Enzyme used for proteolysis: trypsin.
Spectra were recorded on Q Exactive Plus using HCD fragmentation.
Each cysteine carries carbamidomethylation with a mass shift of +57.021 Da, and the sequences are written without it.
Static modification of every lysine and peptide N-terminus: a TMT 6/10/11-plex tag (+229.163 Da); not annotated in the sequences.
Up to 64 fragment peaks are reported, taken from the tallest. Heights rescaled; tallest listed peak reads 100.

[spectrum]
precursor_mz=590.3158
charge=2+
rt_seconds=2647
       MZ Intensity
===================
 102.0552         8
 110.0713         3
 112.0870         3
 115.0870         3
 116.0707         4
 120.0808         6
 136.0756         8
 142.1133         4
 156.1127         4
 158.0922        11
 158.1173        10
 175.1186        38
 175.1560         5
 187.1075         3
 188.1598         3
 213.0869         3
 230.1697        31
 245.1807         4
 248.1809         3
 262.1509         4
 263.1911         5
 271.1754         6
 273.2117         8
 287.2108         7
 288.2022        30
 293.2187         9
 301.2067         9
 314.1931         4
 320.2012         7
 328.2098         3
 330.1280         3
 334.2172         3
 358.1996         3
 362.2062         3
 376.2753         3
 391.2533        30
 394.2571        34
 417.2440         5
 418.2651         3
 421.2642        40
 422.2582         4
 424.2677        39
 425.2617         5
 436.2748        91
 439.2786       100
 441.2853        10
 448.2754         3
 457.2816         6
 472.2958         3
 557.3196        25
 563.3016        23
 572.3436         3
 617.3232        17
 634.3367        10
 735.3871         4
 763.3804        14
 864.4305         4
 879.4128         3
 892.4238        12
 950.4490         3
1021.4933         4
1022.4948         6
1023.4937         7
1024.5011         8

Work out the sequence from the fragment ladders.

The neutral mass is 1178.617 Da for the 2+ precursor at m/z 590.3158.

y-ion ladder, read starting at the C-terminus, from H2O plus a proton (19.018):
y1 175.1186: +156.1008 = R
y2 288.2022: +113.0836 = L/I
y3 417.2440: +129.0418 = E
y5 617.3232: +200.0792 = perhaps A + E (order unknown)
y7 879.4128: +262.0896 = perhaps D + F, or M + M (order unknown)
Mass difference, last y ion to MH+: 300.21 = A with the terminal +229.16

b ladder from the N-terminus, baseline proton = 1.007:
b1 301.2067: +300.1994 = A with the terminal +229.16
b2 448.2754: +147.0687 = F
b3 563.3016: +115.0262 = D
b4 634.3367: +71.0351 = A
b5 763.3804: +129.0437 = E
b6 892.4238: +129.0434 = E
Going from the last b ion to the whole peptide (MH+ minus water): 269.19 = perhaps L/I + R (order unknown)

Record: peptide AFDAEELR, matched; mass 1178.613 Da, calculated. The ladders do not distinguish L from I.

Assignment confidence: fairly confident, 90%
Ions assigned: 175.1186 is y(1), 288.2022 is y(2), 417.2440 is y(3), 617.3232 is y(5), 879.4128 is y(7), 301.2067 is b(1), 448.2754 is b(2), 563.3016 is b(3), 634.3367 is b(4), 763.3804 is b(5), 892.4238 is b(6), 158.0922 is y(1)-NH3, 271.1754 is y(2)-NH3, 273.2117 is a(1), 735.3871 is a(5), 864.4305 is a(6), 330.1280 is int(AEE), 102.0552 is immonium E, 112.0870 is immonium R-NH3, 120.0808 is immonium F, 230.1697 is whole tag